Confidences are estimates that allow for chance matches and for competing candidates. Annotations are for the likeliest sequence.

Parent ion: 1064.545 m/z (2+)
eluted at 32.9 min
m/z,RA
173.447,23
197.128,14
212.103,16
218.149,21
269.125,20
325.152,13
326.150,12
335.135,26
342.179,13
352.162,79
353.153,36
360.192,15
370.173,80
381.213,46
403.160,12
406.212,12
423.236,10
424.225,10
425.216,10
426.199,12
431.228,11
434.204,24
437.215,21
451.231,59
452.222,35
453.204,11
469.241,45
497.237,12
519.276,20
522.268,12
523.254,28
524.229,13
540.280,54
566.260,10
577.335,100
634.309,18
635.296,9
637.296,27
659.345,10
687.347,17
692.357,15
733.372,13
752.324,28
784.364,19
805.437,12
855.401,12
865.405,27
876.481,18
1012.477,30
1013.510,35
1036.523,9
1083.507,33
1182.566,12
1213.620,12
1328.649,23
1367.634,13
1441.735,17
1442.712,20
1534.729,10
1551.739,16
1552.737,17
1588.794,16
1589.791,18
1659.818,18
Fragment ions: 218.149 (y2+ +AK), 381.213 (y3+ +Y), 577.335 (y5+ +PV), 692.357 (y6+ +D), 805.437 (y7+ +L), 876.481 (y8+ +A), 1213.620 (y11+ +AEH), 1328.649 (y12+ +D), 1441.735 (y13+ +I), 1588.794 (y14+ +F), 1659.818 (y15+ +A), 212.103 (b2+ +[+26.0157]-QG), 269.125 (b3+ +G), 370.173 (b4+ +T), 469.241 (b5+ +V), 540.280 (b6+ +A), 687.347 (b7+ +F), 1551.739 (b15+), 352.162 (b4-H2O+), 451.231 (b5-H2O+), 522.268 (b6-H2O+), 523.254 (b6-NH3+), 1534.729 (b15-NH3+), 342.179 (a4+), 197.128 (int. PV), 360.192 (int. PVY), 431.228 (int. PVYA), 437.215 (int. HALD), 1552.737 (b15+ M+1), 1589.791 (y14+ M+1)
Proposed sequence: [+26.0157]-QGGTVAFIDAEHALDPVYAK [0.90]
Modified residues: an acetaldehyde adduct on the N-terminus; Calculated mass: 2127.0637 Da; Explained intensity: 58%; Bonds covered: 14 of 19; Protein: Protein RecA (recA, Q8RFY0); Location: 100-119; Organism: Fusobacterium nucleatum; Observed mass: 2127.075 Da; Order not shown by the fragments: Q1-G2, A10-H12, P16-V17, A19-K20

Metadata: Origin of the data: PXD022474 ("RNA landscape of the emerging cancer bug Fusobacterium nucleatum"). Taxonomy: Fusobacterium nucleatum subsp. nucleatum ATCC 23726. Conditions of this sample: strain: ATCC 23726. Proteins were cut into peptides with trypsin. Fragmentation: HCD; instrument: Orbitrap Fusion.